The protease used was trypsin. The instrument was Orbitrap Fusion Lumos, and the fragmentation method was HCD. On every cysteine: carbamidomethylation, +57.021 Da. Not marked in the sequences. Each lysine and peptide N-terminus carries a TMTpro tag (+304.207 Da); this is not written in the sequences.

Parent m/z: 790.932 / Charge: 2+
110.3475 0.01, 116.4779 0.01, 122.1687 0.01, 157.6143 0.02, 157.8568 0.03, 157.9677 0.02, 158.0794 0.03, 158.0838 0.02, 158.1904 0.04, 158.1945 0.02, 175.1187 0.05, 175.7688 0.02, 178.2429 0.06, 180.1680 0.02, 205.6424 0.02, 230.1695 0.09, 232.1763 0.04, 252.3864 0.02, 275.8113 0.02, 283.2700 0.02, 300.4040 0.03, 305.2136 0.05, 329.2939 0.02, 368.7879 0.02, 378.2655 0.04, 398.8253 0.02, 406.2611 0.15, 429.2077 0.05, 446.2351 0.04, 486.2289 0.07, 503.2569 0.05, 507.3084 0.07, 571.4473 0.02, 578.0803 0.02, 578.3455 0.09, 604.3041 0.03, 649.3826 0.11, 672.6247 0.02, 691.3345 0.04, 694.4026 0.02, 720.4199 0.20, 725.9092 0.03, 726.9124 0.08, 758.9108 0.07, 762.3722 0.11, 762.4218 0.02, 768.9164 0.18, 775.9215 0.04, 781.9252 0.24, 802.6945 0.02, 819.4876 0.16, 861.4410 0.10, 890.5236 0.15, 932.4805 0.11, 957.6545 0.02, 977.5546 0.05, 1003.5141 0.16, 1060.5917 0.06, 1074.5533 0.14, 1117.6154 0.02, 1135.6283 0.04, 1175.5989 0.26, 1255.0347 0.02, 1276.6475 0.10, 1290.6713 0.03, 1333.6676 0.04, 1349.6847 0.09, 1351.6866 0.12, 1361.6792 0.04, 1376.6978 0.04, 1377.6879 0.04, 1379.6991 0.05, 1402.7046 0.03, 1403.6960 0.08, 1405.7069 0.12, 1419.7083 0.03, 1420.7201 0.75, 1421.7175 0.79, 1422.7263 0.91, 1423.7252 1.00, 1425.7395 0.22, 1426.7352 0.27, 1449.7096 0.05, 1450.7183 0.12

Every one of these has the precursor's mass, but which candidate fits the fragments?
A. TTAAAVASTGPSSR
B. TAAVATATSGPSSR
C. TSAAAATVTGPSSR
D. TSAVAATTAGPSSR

Pick A, TTAAAVASTGPSSR.

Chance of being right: 99%
Explained peaks: 1175.60: y13, 781.93: precursor-H2O^2, 720.42: b5, 1003.51: y11, 819.49: b6, 890.52: b7, 406.26: b1, 1074.55: y12, 649.38: b4, 762.37: y8, 932.48: y10, 861.44: y9, 578.35: b3, 486.23: y5-NH3, 507.31: b2, 1060.59: b9-H2O, 429.21: y4-NH3, 977.55: b8, 305.21: intact tag, 503.26: y5, 175.12: y1, 691.33: y7, 378.27: a1, 1135.63: b10, 446.24: y4, 604.30: y6, 1117.62: b10-H2O